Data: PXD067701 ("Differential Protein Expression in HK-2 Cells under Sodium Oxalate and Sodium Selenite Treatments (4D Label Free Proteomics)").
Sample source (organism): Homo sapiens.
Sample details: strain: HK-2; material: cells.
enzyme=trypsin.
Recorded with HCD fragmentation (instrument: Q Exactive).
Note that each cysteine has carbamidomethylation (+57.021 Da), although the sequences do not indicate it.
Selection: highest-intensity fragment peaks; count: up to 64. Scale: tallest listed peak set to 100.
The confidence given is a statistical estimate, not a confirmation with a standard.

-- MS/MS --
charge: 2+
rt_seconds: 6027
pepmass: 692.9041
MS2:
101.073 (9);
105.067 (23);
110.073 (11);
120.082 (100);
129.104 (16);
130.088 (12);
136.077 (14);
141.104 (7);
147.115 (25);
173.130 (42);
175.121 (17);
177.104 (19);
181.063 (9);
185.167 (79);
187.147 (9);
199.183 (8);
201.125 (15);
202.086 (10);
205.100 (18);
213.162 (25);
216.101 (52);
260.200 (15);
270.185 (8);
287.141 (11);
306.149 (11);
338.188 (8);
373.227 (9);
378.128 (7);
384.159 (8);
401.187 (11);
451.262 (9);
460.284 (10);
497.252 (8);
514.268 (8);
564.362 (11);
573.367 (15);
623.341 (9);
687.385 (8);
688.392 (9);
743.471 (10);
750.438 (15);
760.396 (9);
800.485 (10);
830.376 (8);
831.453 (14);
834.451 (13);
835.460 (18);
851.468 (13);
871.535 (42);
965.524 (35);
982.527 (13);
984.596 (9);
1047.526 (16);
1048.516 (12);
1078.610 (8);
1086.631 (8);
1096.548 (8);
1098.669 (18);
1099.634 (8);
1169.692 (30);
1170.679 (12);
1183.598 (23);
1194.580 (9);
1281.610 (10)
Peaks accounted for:
101.073: imm. Q
129.104: y1-H2O
130.088: y1-NH3
147.115: y1
216.101: b2
260.200: y2
287.141: b3
384.159: b4-NH3
401.187: b4
460.284: y4
514.268: b5
573.367: y5
800.485: y7
871.535: y8
1098.669: y10
1169.692: y11
Proposed peptides:
* SQANIAQVLAELK (99%)
Modifications: none; Elemental formula: C60H105N17O20; Calculated monoisotopic mass: 1383.7722 Da; Precursor error: +15.5 ppm; Explained intensity: 27%; Bonds covered: 9 of 12; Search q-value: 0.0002